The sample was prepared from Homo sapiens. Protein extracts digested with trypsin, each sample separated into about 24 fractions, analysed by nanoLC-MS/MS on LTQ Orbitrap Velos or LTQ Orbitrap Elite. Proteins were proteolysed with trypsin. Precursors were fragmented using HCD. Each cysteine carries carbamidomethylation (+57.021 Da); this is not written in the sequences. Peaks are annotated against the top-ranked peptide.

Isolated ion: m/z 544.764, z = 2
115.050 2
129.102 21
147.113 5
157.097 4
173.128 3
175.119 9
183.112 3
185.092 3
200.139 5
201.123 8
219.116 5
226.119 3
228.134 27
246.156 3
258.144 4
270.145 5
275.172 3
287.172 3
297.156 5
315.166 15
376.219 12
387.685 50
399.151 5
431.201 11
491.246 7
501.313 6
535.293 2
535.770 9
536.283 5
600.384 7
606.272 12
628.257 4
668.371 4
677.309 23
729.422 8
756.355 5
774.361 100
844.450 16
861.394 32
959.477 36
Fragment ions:
y8: 774.361
y8++: 387.685
y9: 861.394
b3: 228.134
y7: 677.309
y1-H2O: 129.102
b4: 315.166
y4: 376.219
y6: 606.272
y9++: 431.201
y2-NH3: 201.123
y5: 491.246
internal PAN(+0.98)D: 399.151
b4-H2O: 297.156
y1: 147.113
a3: 200.139
y8-H2O: 756.355
internal SP-CO: 157.097
y3-NH3: 258.144
a4: 287.172
internal SP: 185.092
y3: 275.172
b2: 115.050
Assignment: GGLSPAN(+0.98)DTGAK, probability 0.99
PTMs: deamidation on N7 | Molecular formula: C44H73N13O19 | Theoretical neutral mass: 1087.5146 Da | Share of listed intensity explained: 74% | Cleavages seen: 9 of 11 | Species: Homo sapiens | Neutral mass: 1087.513 Da | Residues whose order the peaks leave open: G10-A11